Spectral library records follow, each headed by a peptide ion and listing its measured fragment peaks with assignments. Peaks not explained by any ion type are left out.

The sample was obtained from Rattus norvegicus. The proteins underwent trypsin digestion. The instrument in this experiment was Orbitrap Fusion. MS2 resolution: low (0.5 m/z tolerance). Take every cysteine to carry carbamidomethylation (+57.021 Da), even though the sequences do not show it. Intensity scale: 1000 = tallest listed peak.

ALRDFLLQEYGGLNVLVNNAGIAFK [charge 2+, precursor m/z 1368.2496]
BEGIN PEAKS
- 129.1 327 [y1-H2O+]
- 136.1 912 [Imm-Y]
- 147.0 523 [y1+]
- 294.1 596 [y2+]
- 456.3 583 [b4+]
- 535.3 783 [y5+]
- 536.3 335 [y5+ M+1]
- 606.2 350 [y6+]
- 702.3 369 [y7-H2O+]
- 716.3 393 [b6+]
- 744.0 593 [y15++]
- 829.5 855 [b7+]
- 830.3 563 [b7+ M+1]
- 1046.5 390 [y10+]
- 1086.6 1000 [b9+]
- 1249.6 346 [b10+]
- 1306.6 960 [b11+]
END PEAKS
Probability: 99%

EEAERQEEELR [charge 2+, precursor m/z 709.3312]
BEGIN PEAKS
- 175.0 735 [y1+]
- 231.0 154 [a2+]
- 241.0 209 [b2-H2O+]
- 259.1 163 [b2+]
- 271.1 277 [y2-NH3+]
- 288.2 1000 [y2+]
- 312.1 137 [b3-H2O+]
- 417.1 170 [y3+]
- 546.3 394 [y4+]
- 597.2 343 [b5-H2O+]
- 700.4 900 [prec-H2O++]
- 743.3 131 [b6+]
- 803.5 188 [y6+]
- 872.4 253 [b7+]
- 942.5 249 [y7-NH3+]
- 1130.4 395 [b9+]
- 1131.5 163 [b9+ M+1]
- 1142.5 209 [y9-NH3+]
END PEAKS
Probability: 99%

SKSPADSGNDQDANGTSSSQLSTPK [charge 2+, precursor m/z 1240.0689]
BEGIN PEAKS
- 129.1 196 [y1-H2O+]
- 147.0 260 [y1+]
- 216.2 321 [b2+]
- 226.1 168 [y2-H2O+]
- 244.1 1000 [y2+]
- 303.2 325 [b3+]
- 345.2 118 [y3+]
- 400.0 104 [b4+]
- 432.1 156 [y4+]
- 545.3 106 [y5+]
- 568.2 177 [b6-H2O+]
- 673.3 135 [b7+ or y6+]
- 827.2 82 [b9-NH3+]
- 847.3 98 [y8+]
- 934.4 136 [y9+]
- 959.4 106 [b10+]
- 1035.3 146 [y10+]
- 1092.6 225 [y11+]
- 1206.7 68 [y12+]
- 1277.7 164 [y13+]
END PEAKS
Probability: 90%

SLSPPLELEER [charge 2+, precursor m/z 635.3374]
BEGIN PEAKS
- 157.1 364 [y1-H2O+]
- 173.1 773 [a2+]
- 175.0 415 [y1+]
- 183.1 144 [b2-H2O+]
- 201.1 715 [b2+]
- 270.2 91 [b3-H2O+]
- 286.2 61 [y2-H2O+]
- 288.2 528 [b3+]
- 304.2 287 [y2+]
- 443.2 200 [y7++]
- 491.8 571 [y8++]
- 546.2 181 [y4+]
- 547.1 89 [y4+ M+1]
- 675.3 300 [y5+]
- 676.2 92 [y5+ M+1]
- 788.4 210 [y6+]
- 789.3 73 [y6+ M+1]
- 885.5 1000 [y7+]
- 886.4 361 [y7+ M+1]
- 982.5 374 [y8+]
- 983.5 151 [y8+ M+1]
- 1069.6 225 [y9+]
- 1070.5 123 [y9+ M+1]
END PEAKS
Probability: 99%